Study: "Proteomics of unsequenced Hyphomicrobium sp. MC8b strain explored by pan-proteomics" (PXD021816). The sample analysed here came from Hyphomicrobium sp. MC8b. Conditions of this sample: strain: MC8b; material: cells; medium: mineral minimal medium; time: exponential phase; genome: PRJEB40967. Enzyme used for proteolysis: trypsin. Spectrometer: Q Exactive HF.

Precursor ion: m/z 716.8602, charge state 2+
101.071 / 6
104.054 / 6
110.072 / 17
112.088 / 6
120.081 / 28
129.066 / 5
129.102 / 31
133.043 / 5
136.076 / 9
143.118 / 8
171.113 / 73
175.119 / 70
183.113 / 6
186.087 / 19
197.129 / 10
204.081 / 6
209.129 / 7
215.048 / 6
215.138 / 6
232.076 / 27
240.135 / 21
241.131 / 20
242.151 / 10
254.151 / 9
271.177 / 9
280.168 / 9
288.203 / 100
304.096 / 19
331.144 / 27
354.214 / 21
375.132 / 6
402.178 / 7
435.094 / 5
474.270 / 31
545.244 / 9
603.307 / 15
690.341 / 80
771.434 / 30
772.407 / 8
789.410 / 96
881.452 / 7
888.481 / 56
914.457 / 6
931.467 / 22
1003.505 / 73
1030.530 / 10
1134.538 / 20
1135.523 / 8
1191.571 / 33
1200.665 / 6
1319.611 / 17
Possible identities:
1) LGAGMDVVSEGELR | very high, 99%
Modifications: none
Chemical formula: C59H101N17O22S
Monoisotopic mass: 1431.7028 Da
Share of listed intensity explained: 67%
Neutral mass: 1431.706 Da
Residues the ladder does not order: G11-E12
What each peak is:
y2+	288.203
y7+	789.410
y6+	690.341
b2+	171.113
y9+	1003.505
y1+	175.119
y8+	888.481
y11+	1191.571
y4+	474.270
y10+	1134.538
GMD internal	304.096
GAG internal	186.087
y13+	1319.611
y5+	603.307
b3+	242.151
y2-NH3+	271.177
b6+	545.244
a2+	143.118
AGMD internal	375.132
imm M	104.054
GA-CO internal	101.071
imm R-NH3	112.088
GA internal	129.066